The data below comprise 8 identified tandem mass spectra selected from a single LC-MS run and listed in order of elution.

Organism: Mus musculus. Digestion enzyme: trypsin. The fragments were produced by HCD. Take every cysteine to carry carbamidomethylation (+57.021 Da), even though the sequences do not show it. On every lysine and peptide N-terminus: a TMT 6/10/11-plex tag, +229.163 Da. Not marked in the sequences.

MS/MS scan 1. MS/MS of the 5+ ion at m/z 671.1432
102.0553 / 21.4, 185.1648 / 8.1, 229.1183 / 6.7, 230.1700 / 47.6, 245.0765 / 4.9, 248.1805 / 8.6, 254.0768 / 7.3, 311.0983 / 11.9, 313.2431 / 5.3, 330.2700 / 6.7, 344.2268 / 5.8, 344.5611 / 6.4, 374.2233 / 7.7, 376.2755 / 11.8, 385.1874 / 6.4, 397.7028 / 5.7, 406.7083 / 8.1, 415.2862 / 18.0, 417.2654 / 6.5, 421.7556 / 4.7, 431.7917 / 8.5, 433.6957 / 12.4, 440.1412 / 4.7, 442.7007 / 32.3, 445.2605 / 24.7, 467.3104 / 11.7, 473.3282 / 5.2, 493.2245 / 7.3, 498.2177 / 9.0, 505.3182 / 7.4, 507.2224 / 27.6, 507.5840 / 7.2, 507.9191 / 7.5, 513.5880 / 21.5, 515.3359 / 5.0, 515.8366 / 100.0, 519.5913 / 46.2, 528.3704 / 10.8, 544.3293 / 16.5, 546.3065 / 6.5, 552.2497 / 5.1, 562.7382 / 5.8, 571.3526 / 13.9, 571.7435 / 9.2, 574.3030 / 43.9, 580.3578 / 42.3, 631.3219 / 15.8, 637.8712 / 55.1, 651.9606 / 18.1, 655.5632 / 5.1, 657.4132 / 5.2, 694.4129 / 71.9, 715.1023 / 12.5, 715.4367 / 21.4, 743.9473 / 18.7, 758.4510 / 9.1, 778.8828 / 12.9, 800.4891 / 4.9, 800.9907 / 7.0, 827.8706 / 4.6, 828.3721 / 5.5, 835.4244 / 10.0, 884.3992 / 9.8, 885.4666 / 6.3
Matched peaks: 376.2755 -> y1, 505.3182 -> y2, 431.7917 -> y3^2, 467.3104 -> y4^2, 515.8366 -> y5^2, 344.2268 -> y5^3, 580.3578 -> y6^2, 637.8712 -> y7^2, 694.4129 -> y8^2, 743.9473 -> y9^2, 800.4891 -> y10^2, 715.1023 -> y13^3, 374.2233 -> b2, 445.2605 -> b3, 574.3030 -> b4, 631.3219 -> b5, 571.3526 -> y6-H2O^2, 827.8706 -> b12-H3PO4^2, 417.2654 -> a3, 546.3065 -> a4, 229.1183 -> int ID, 245.0765 -> int DE, 415.2862 -> int GK, 528.3704 -> int GKL, 544.3293 -> int EGK, 657.4132 -> int EGKL, 102.0553 -> immonium E, 230.1700 -> cleaved tag, 344.5611 -> y5^3 isotope, 715.4367 -> y13^3 isotope, 800.9907 -> y10^2 isotope, 828.3721 -> b12-H3PO4^2 isotope
Best hit: GSAEGS[+79.9663]S[+79.9663]DEEGKLVIDEPAKEK, probability 0.99
Monoisotopic mass: 3350.6707 Da | Measured neutral mass: 3350.680 Da

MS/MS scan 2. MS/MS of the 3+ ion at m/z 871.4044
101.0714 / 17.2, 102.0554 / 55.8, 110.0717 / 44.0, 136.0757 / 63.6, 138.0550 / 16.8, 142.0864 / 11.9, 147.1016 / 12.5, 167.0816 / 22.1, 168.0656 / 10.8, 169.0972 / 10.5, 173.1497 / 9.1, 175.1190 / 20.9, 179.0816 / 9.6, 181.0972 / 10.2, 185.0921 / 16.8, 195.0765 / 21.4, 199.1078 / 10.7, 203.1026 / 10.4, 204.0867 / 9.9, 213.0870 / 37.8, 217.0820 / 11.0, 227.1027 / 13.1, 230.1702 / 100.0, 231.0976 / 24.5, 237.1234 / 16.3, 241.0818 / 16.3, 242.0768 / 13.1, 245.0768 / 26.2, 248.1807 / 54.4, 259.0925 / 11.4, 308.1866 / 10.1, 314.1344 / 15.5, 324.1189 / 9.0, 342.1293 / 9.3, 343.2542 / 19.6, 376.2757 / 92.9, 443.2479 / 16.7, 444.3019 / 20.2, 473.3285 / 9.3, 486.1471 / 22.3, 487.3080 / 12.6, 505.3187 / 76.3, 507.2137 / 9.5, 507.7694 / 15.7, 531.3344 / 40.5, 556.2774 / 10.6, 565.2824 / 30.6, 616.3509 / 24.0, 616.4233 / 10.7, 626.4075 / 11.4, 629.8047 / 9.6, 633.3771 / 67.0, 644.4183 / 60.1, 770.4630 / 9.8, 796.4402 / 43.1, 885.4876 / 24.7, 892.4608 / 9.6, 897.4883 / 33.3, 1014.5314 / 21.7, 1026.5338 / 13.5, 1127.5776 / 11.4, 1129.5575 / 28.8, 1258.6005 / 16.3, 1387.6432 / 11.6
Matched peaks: 376.2757 -> y1, 505.3187 -> y2, 633.3771 -> y3, 796.4402 -> y4, 897.4883 -> y5, 1026.5338 -> y6, 1127.5776 -> y7, 343.2542 -> b1, 444.3019 -> b2, 531.3344 -> b3, 644.4183 -> b4, 487.3080 -> y2-H2O, 616.3509 -> y3-NH3, 308.1866 -> y3-H2O^2, 626.4075 -> b4-H2O, 770.4630 -> b6-H3PO4, 885.4876 -> b7-H3PO4, 1014.5314 -> b8-H3PO4, 1129.5575 -> b9-H3PO4, 1258.6005 -> b10-H3PO4, 1387.6432 -> b11-H3PO4, 616.4233 -> a4, 203.1026 -> int ET-CO, 213.0870 -> int ET-H2O, 217.0820 -> int DE-CO, 231.0976 -> int ET, 241.0818 -> int EE-H2O, 245.0768 -> int DE, 259.0925 -> int EE, 101.0714 -> immonium Q, 102.0554 -> immonium E, 136.0757 -> immonium Y, 230.1702 -> cleaved tag
Best hit: LTSIGS[+79.9663]DEDEETETYQEK, probability 0.99
Monoisotopic mass: 2611.1832 Da | Measured neutral mass: 2611.191 Da

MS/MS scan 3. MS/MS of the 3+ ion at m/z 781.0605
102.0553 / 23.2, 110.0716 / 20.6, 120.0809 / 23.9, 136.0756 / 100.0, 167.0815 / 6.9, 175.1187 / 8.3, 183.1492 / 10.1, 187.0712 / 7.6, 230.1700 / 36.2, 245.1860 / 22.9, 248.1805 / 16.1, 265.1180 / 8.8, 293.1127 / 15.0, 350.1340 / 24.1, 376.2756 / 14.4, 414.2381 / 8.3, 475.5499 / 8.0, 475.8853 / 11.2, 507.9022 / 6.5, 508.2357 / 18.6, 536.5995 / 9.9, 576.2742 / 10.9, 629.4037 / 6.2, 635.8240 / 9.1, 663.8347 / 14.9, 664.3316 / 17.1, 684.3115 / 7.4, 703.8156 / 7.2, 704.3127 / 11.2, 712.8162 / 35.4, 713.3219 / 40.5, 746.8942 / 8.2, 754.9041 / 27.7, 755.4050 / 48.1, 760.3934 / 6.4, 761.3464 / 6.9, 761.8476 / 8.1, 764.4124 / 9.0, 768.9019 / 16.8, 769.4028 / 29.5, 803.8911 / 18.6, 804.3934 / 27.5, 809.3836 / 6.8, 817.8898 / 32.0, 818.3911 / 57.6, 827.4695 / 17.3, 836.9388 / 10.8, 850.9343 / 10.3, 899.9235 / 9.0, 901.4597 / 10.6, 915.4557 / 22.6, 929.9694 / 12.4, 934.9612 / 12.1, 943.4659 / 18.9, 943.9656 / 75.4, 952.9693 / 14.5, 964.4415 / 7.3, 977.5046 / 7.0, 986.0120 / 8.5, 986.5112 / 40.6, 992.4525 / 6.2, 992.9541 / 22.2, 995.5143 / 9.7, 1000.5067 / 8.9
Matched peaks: 245.1860 -> y2, 629.4037 -> b3, 576.2742 -> b7^2, 684.3115 -> b9^2, 712.8162 -> b10^2, 761.3464 -> b11^2, 817.8898 -> b12^2, 992.4525 -> b15^2, 827.4695 -> b5-H3PO4, 414.2381 -> b5-H3PO4^2, 663.8347 -> b10-H3PO4^2, 703.8156 -> b10-H2O^2, 704.3127 -> b10-NH3^2, 768.9019 -> b12-H3PO4^2, 809.3836 -> b12-NH3^2, 943.4659 -> b15-H3PO4^2, 350.1340 -> int YEG, 102.0553 -> immonium E, 136.0756 -> immonium Y, 230.1700 -> cleaved tag, 664.3316 -> b10-H3PO4^2 isotope, 713.3219 -> b10^2 isotope, 761.8476 -> b11^2 isotope, 769.4028 -> b12-H3PO4^2 isotope, 818.3911 -> b12^2 isotope
Best hit: SRRES[+79.9663]PESEGPIYEGLIL, probability 0.98
Monoisotopic mass: 2340.1565 Da | Measured neutral mass: 2340.160 Da

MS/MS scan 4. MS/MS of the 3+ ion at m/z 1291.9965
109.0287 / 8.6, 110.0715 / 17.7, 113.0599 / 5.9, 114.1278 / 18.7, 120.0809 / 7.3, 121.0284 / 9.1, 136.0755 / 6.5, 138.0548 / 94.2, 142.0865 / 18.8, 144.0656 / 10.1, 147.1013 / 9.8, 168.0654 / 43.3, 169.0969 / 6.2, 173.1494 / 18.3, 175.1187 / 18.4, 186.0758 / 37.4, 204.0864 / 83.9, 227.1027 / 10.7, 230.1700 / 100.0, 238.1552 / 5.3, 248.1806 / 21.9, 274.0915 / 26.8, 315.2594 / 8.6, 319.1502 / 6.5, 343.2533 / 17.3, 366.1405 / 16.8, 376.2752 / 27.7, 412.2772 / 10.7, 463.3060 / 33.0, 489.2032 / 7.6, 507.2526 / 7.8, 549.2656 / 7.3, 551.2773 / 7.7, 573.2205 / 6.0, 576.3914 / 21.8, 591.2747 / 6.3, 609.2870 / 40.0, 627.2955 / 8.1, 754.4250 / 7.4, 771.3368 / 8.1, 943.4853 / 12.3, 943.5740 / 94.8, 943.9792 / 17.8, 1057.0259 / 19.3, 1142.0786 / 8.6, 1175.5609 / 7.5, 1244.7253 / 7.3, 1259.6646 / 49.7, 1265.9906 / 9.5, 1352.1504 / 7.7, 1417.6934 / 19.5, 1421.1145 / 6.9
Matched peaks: 376.2752 -> y1, 463.3060 -> y2, 576.3914 -> y3, 943.5740 -> y7, 343.2533 -> b1, 412.2772 -> b2-H3PO4, 754.4250 -> b5-H3PO4, 943.4853 -> b13-H3PO4^2, 315.2594 -> a1, 136.0755 -> immonium Y, 230.1700 -> cleaved tag, 943.9792 -> b13-H3PO4^2 isotope
Best hit: IS[+79.9663]LNDDEEEKGTNPEGLSYSTLPGNVISK, probability 0.90
Monoisotopic mass: 3872.9541 Da | Measured neutral mass: 3872.968 Da

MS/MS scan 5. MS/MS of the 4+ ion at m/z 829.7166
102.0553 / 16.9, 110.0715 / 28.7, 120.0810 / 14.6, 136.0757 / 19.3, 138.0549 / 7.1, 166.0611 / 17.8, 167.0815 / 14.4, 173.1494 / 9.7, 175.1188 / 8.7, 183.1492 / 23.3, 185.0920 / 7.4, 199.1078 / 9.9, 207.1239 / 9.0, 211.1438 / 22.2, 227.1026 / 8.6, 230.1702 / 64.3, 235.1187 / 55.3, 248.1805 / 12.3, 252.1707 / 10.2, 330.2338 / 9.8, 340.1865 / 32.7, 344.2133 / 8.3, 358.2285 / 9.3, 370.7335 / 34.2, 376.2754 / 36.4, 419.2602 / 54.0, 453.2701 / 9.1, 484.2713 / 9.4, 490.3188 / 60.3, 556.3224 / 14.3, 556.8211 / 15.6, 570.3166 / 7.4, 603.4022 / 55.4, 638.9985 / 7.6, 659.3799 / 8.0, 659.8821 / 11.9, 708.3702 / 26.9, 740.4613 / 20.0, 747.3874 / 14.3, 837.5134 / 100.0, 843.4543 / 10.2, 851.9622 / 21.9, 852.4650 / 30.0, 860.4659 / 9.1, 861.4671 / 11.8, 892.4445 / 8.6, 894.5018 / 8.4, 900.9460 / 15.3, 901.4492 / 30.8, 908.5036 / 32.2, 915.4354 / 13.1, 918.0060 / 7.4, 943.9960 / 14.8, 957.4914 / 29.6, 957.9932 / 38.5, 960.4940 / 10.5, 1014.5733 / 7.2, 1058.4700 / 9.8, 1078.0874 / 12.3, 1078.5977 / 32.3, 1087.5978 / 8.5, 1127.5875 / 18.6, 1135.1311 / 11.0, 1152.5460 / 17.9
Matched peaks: 376.2754 -> y1, 490.3188 -> y2, 603.4022 -> y3, 740.4613 -> y4, 370.7335 -> y4^2, 837.5134 -> y5, 419.2602 -> y5^2, 358.2285 -> b1, 1058.4700 -> b7, 708.3702 -> b8^2, 900.9460 -> b12^2, 957.4914 -> b13^2, 484.2713 -> b3-H3PO4, 960.4940 -> b7-H3PO4, 659.3799 -> b8-H3PO4^2, 851.9622 -> b12-H3PO4^2, 892.4445 -> b12-NH3^2, 908.5036 -> b13-H3PO4^2, 1078.0874 -> b16-H3PO4^2, 330.2338 -> a1, 167.0815 -> int PS-H2O, 183.1492 -> int IP-CO, 185.0920 -> int PS, 207.1239 -> int PH-CO, 211.1438 -> int IP, 235.1187 -> int PH, 340.1865 -> int PIE, 453.2701 -> int IPIE, 102.0553 -> immonium E, 110.0715 -> immonium H, 120.0810 -> immonium F, 230.1702 -> cleaved tag, 659.8821 -> b8-H3PO4^2 isotope, 852.4650 -> b12-H3PO4^2 isotope, 901.4492 -> b12^2 isotope, 957.9932 -> b13^2 isotope
Best hit: QGS[+79.9663]FTIDKPSSNIPIELIPHINK, probability 0.85 / QGSFT[+79.9663]IDKPSSNIPIELIPHINK, probability 0.15
Localization is not certain.
Monoisotopic mass: 3314.8248 Da | Measured neutral mass: 3314.837 Da

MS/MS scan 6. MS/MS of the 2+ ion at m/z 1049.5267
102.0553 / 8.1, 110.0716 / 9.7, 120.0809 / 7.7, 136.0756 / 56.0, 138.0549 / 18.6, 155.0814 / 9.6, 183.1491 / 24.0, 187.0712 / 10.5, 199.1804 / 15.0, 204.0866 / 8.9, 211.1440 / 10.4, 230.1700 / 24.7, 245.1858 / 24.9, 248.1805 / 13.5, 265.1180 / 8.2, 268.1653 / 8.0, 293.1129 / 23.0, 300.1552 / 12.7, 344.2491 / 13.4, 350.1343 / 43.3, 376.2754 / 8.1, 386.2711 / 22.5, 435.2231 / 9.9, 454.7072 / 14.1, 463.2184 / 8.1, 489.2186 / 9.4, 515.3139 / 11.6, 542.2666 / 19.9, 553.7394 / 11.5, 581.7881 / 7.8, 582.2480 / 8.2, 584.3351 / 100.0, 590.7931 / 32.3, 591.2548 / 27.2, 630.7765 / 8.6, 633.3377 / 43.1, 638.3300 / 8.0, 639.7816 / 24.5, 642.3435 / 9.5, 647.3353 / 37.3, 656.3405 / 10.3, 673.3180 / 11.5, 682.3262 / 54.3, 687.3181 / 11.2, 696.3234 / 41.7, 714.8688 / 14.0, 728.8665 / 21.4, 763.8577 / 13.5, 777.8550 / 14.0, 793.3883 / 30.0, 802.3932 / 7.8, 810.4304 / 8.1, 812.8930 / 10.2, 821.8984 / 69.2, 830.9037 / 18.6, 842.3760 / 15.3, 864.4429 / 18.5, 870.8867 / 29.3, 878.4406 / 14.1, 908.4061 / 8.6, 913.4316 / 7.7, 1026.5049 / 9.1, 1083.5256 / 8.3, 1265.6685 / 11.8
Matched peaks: 245.1858 -> y2, 386.2711 -> b1, 515.3139 -> b2, 908.4061 -> b5, 591.2548 -> b8^2, 639.7816 -> b9^2, 696.3234 -> b10^2, 777.8550 -> b11^2, 842.3760 -> b12^2, 870.8867 -> b13^2, 584.3351 -> b3-H3PO4, 810.4304 -> b5-H3PO4, 1026.5049 -> b7-H3PO4, 1083.5256 -> b8-H3PO4, 542.2666 -> b8-H3PO4^2, 582.2480 -> b8-H2O^2, 590.7931 -> b9-H3PO4^2, 630.7765 -> b9-H2O^2, 647.3353 -> b10-H3PO4^2, 687.3181 -> b10-H2O^2, 728.8665 -> b11-H3PO4^2, 793.3883 -> b12-H3PO4^2, 821.8984 -> b13-H3PO4^2, 878.4406 -> b14-H3PO4^2, 155.0814 -> int GP, 183.1491 -> int PI-CO, 187.0712 -> int EG, 211.1440 -> int PI, 265.1180 -> int YE-CO, 268.1653 -> int GPI, 293.1129 -> int YE, 300.1552 -> int EGL, 350.1343 -> int YEG, 463.2184 -> int IYEG, 102.0553 -> immonium E, 136.0756 -> immonium Y, 230.1700 -> cleaved tag
Best hit: RES[+79.9663]PESEGPIYEGLIL, probability 0.99
Monoisotopic mass: 2097.0234 Da | Measured neutral mass: 2097.039 Da

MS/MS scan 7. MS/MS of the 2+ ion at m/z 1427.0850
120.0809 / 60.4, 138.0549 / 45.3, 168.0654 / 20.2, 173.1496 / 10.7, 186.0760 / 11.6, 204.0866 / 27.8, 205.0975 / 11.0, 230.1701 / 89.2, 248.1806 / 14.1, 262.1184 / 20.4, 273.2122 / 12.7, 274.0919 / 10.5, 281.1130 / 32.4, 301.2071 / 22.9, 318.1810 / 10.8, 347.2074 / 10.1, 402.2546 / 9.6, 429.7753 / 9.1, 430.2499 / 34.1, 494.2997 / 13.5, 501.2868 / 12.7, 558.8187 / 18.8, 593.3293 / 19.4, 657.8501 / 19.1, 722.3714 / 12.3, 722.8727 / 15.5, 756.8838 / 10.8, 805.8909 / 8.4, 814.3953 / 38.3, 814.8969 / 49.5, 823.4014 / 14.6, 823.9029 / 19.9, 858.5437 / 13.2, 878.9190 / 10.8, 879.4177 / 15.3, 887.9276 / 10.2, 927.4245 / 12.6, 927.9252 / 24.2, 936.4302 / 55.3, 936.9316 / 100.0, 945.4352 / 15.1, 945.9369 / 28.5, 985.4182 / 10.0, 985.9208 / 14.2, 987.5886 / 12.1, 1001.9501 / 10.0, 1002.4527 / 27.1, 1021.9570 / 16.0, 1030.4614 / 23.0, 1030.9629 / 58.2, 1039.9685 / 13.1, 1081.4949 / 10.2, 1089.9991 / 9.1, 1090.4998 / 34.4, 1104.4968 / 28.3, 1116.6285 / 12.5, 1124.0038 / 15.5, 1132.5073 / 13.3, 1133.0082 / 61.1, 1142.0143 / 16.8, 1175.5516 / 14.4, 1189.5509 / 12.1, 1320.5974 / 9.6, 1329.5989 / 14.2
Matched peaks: 281.1130 -> y2, 301.2071 -> b1, 430.2499 -> b2, 501.2868 -> b3, 858.5437 -> b4, 987.5886 -> b5, 1116.6285 -> b6, 985.4182 -> b13-H3PO4^2, 273.2122 -> a1, 402.2546 -> a2, 120.0809 -> immonium F, 230.1701 -> cleaved tag, 985.9208 -> b13-H3PO4^2 isotope
Best hit: AEAKEES[+79.9663]EES[+79.9663]DEDMGFGLFD, probability 0.90
Monoisotopic mass: 2852.1430 Da | Measured neutral mass: 2852.155 Da

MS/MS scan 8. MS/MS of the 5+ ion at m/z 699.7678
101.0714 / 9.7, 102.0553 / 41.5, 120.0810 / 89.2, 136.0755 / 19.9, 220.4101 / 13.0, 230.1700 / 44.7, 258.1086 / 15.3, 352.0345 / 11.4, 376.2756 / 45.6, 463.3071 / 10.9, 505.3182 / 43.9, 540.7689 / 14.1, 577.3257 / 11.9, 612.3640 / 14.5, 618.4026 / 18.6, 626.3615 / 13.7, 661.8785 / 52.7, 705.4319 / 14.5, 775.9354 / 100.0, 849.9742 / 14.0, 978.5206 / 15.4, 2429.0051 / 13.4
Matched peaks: 376.2756 -> y1, 505.3182 -> y2, 618.4026 -> y3, 705.4319 -> y4, 626.3615 -> b6^2, 661.8785 -> b7^2, 775.9354 -> b9^2, 258.1086 -> int EQ, 101.0714 -> immonium Q, 102.0553 -> immonium E, 120.0810 -> immonium F, 136.0755 -> immonium Y, 230.1700 -> cleaved tag
Best hit: EKLCYVALDFEQEMATAASSSSLEK, probability 0.90
Monoisotopic mass: 3493.7929 Da | Measured neutral mass: 3493.803 Da